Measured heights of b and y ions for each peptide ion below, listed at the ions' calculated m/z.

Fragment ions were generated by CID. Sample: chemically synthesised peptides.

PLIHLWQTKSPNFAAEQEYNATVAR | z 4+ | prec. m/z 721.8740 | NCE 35
(697.693 100) "b18³⁺", (813.741 75) "b21³⁺", (1046.036 53) "b18²⁺", (794.416 47) "y7", (654.679 44) "b17³⁺", (852.965 41) "b15²⁺",
(611.993 38) "b16³⁺", (917.486 36) "b16²⁺", (631.352 32) "y6", (517.309 31) "y5", (790.062 30) "b20³⁺", (847.424 30) "b22³⁺",
(446.272 27) "y4", (880.447 25) "b23³⁺", (817.446 24) "b14²⁺", (568.979 21) "b15³⁺", (981.515 21) "b17²⁺", (923.458 20) "y8",
(752.048 17) "b19³⁺", (904.126 15) "b24³⁺", (345.224 13) "y3", (632.646 13) "y17³⁺", (246.156 11) "y2", (545.300 11) "b14³⁺",
(1051.517 10) "y9", (602.846 8) "b10²⁺", (559.329 7) "b9²⁺", (1127.568 7) "b19²⁺", (590.783 6) "y10²⁺", (854.423 6) "y22³⁺",
(526.262 5) "y9²⁺", (708.393 5) "b12²⁺", (444.758 4) "b7²⁺", (574.371 4) "b5", (709.015 4) "y19³⁺", (397.711 3) "y7²⁺",
(651.372 3) "b11²⁺", (666.329 3) "y18³⁺", (771.042 3) "y20³⁺", (781.928 3) "b13²⁺", (808.736 3) "y21³⁺", (989.557 3) "b8",
(1180.559 3) "y10", (380.729 2) "b6²⁺", (521.621 2) "b13³⁺", (661.820 2) "y12²⁺", (735.355 2) "y13²⁺", (760.450 2) "b6",
(888.509 2) "b7", (892.117 2) "y23³⁺", (998.990 2) "y18²⁺", (1117.652 2) "b9", (1251.596 2) "y11", (1270.632 2) "b22²⁺",
(434.584 1) "b11³⁺", (462.233 1) "y8²⁺", (495.282 1) "b8²⁺", (884.418 1) "y16²⁺", (1184.590 1) "b20²⁺"

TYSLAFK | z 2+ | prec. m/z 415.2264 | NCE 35
(565.334 100) "y5", (265.118 34) "b2", (365.218 5) "y3", (478.302 3) "y4", (728.398 3) "y6", (352.150 2) "b3",
(294.181 1) "y2"

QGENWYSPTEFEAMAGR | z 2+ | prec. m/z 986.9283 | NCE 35
(1195.541 100) "y11", (1108.509 67) "y10", (598.274 47) "y11²⁺", (1358.604 41) "y12", (778.315 14) "b6", (781.366 14) "y7",
(505.255 8) "y5", (865.348 8) "b7", (634.298 7) "y6", (1544.684 7) "y13", (434.218 5) "y4", (910.409 5) "y8",
(615.252 4) "b5", (922.899 4) "y16²⁺", (1011.456 4) "y9", (1658.727 4) "y14", (1670.679 4) "b14", (303.178 3) "y3",
(506.232 3) "y9²⁺", (894.388 3) "y15²⁺", (1192.491 3) "b10", (315.130 2) "b3", (429.173 2) "b4", (554.758 2) "y10²⁺",
(679.806 2) "y12²⁺", (1339.559 2) "b11", (1468.602 2) "b12", (1539.639 2) "b13", (1741.716 2) "b15", (962.400 1) "b8",
(1798.738 1) "b16"

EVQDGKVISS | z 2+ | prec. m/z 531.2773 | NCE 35
(869.473 100) "b8", (193.082 82) "y2", (405.234 79) "y4", (417.222 77) "y8²⁺", (705.378 77) "y7", (478.756 52) "b9²⁺",
(833.436 52) "y8", (590.351 39) "y6", (756.389 21) "b7", (357.177 17) "b3", (229.118 14) "b2", (306.166 14) "y3",
(472.204 11) "b4", (435.240 9) "b8²⁺", (657.320 9) "b6", (956.505 9) "b9", (466.756 6) "y9²⁺"

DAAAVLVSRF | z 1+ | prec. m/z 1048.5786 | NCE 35
(933.552 100) "y9", (883.500 13) "b9", (541.298 9) "b6", (428.214 6) "b5", (329.146 3) "b4", (640.366 3) "b7",
(621.372 2) "y5", (720.440 2) "y6", (791.477 2) "y7", (862.515 2) "y8", (409.219 1) "y3"

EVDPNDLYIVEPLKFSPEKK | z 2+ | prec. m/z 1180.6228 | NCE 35
(1009.054 100) "y17²⁺", (1073.635 15) "y9", (1301.746 9) "y11", (845.993 8) "y14²⁺", (1414.830 8) "y12", (1202.678 7) "y10",
(1107.570 6) "b19²⁺", (1066.567 5) "y18²⁺", (1577.894 5) "y13", (946.415 4) "b8", (1116.102 4) "y19²⁺", (1059.499 3) "b9",
(1690.978 3) "y14", (501.303 2) "y4", (588.335 2) "y5", (735.404 2) "y6", (783.352 2) "b7", (863.499 2) "y7",
(1158.568 2) "b10", (1287.610 2) "b11", (903.506 1) "y15²⁺", (930.475 1) "b16²⁺"

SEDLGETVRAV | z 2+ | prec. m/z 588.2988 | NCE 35
(731.405 100) "y7", (529.759 58) "b10²⁺", (545.341 51) "y5", (332.109 44) "b3", (732.305 41) "b7", (345.224 40) "y3",
(959.516 34) "y9", (494.241 32) "b9²⁺", (445.193 29) "b4", (987.474 29) "b9", (444.293 25) "y4", (674.383 25) "y6",
(631.257 22) "b6", (844.489 20) "y8", (831.373 16) "b8", (217.082 12) "b2", (502.214 12) "b5", (189.123 10) "y2",
(480.261 8) "y9²⁺", (1058.511 7) "b10"

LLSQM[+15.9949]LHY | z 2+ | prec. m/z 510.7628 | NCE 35
(794.350 100) "y6", (227.175 24) "b2", (397.679 22) "y6²⁺", (420.226 16) "b7²⁺", (579.260 11) "y4", (182.081 10) "y1",
(454.221 8) "y7²⁺", (319.140 5) "y2", (432.224 5) "y3", (707.318 5) "y5", (442.266 4) "b4", (839.444 4) "b7",
(907.434 4) "y7", (314.207 3) "b3", (589.301 2) "b5", (702.385 2) "b6"

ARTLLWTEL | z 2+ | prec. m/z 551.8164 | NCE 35
(486.269 100) "b8²⁺", (741.441 86) "b6", (362.192 49) "y3", (842.488 49) "b7", (971.531 33) "b8", (261.145 20) "y2",
(442.277 16) "b4", (421.748 12) "b7²⁺", (661.356 9) "y5", (875.487 3) "y7", (228.146 2) "b2", (329.193 2) "b3",
(371.224 2) "b6²⁺", (555.361 2) "b5"

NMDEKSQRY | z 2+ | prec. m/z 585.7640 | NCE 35
(553.273 100) "y4", (925.437 55) "y7", (810.410 51) "y6", (495.227 49) "b8²⁺", (528.743 47) "y8²⁺", (681.368 41) "y5",
(463.222 39) "y7²⁺", (246.091 22) "b2", (361.118 22) "b3", (490.160 20) "b4", (466.241 18) "y3", (405.709 14) "y6²⁺",
(338.182 10) "y2", (705.287 6) "b6", (341.188 4) "y5²⁺", (618.255 2) "b5", (833.346 2) "b7"

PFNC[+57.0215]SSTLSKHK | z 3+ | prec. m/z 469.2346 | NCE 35
(581.288 100) "y10²⁺", (654.822 64) "y11²⁺", (630.296 34) "b11²⁺", (499.299 29) "y4", (245.128 18) "b2", (612.383 18) "y5",
(284.172 12) "y2", (713.430 8) "y6", (412.267 7) "y3", (519.202 7) "b4", (357.219 6) "y6²⁺", (794.314 6) "b7",
(306.695 5) "y5²⁺", (359.171 5) "b3", (606.234 5) "b5", (147.113 4) "y1", (524.266 4) "y9²⁺", (1122.525 4) "b10",
(400.735 3) "y7²⁺", (444.251 3) "y8²⁺", (561.766 3) "b10²⁺", (693.266 3) "b6", (250.153 2) "y4²⁺", (800.462 2) "y7",
(887.495 2) "y8", (907.398 2) "b8", (994.430 2) "b9", (206.637 1) "y3²⁺"